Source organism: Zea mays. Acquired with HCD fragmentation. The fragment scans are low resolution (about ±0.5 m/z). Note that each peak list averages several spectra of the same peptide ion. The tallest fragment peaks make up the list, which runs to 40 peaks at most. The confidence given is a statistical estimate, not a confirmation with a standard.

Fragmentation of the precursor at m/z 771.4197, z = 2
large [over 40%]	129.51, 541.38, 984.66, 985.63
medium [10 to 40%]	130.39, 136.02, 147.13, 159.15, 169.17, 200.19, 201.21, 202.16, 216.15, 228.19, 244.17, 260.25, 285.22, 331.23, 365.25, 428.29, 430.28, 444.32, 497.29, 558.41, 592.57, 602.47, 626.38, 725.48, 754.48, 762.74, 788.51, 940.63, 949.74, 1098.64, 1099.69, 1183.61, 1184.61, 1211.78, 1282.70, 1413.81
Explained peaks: 147.13 [y1 +K], 260.25 [y2 +L], 602.47 [y5 +NEV], 788.51 [y6 +W], 984.66 [y8 +PV], 1098.64 [y9 +N], 1211.78 [y10 +L], 1413.81 [y12 +SD], 216.15 [b2 +KS], 331.23 [b3 +D], 444.32 [b4 +L], 558.41 [b5 +N], 754.48 [b7 +PV], 940.63 [b8 +W], 1183.61 [b10 +NE], 592.57 [b10++], 1282.70 [b11 +V], 541.38 [b5-NH3], 762.74 [p-H2O++], 159.15 [imm W], 985.63 [y8 13C], 1099.69 [y9 13C], 1184.61 [b10 13C]
Candidates:
1. KSDLNPVWNEVLK, high, 99%
Modifications: none
Chemical formula: C70H112N18O21
Calculated monoisotopic mass: 1540.8249 Da
Backbone bonds with an ion: 10 of 12